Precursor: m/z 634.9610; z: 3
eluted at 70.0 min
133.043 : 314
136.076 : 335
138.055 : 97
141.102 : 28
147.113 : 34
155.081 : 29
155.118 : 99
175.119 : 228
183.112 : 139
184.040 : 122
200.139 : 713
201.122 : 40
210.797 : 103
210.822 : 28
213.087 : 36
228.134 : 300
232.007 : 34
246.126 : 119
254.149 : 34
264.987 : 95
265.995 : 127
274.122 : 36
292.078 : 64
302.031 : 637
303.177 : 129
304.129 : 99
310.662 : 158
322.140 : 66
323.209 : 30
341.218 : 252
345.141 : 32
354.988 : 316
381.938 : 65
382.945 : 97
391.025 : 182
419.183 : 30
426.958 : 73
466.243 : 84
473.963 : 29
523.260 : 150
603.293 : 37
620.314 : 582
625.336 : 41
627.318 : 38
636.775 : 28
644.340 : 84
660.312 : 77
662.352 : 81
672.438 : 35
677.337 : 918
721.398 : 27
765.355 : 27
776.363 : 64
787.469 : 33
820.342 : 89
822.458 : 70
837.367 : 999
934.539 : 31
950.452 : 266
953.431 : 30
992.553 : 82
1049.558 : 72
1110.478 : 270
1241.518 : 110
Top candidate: NLIGTYMC(cam)IC(cam)GPGYQR
Probability correct: 0.99
Modifications: carbamidomethylation on C8 and carbamidomethylation on C10; Monoisotopic mass: 1901.8586 Da; Error: +1.3 ppm; Share of listed intensity explained: 70%; Protein match: Fibrillin-1 (FBN1, P35555); Location: 2267-2282; Organism: Homo sapiens
Peak annotations: C(cam) immonium (133.043), Y immonium (136.076), int(GP) (155.081), y1 (175.119), a2 (200.139), b2 (228.134), int(C(cam)I-CO) (246.126), int(C(cam)I) (274.122), int(MC(cam)) (292.078), y2 (303.177), int(GTY-H2O) (304.129), y5++ (310.662), int(GTY) (322.140), b3-H2O (323.209), b3 (341.218), y7++ (419.183), y3 (466.243), y4 (523.260), y5-NH3 (603.293), y5 (620.314), b6-H2O (644.340), y6-NH3 (660.312), b6 (662.352), y6 (677.337), b7-NH3 (776.363), y7-NH3 (820.342), y7 (837.367), y8 (950.452), b8 (953.431), y9 (1110.478), y10 (1241.518)

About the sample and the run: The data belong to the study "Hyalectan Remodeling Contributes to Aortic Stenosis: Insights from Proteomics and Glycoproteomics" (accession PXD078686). The sample was taken from Homo sapiens. Experimental condition: material: aortic valve leaflet; extract: 4 M guanidine hydrochloride extract (core matrisome), deglycosylated. Enzyme used for proteolysis: trypsin. MS/MS on Q Exactive HF, fragmentation by HCD.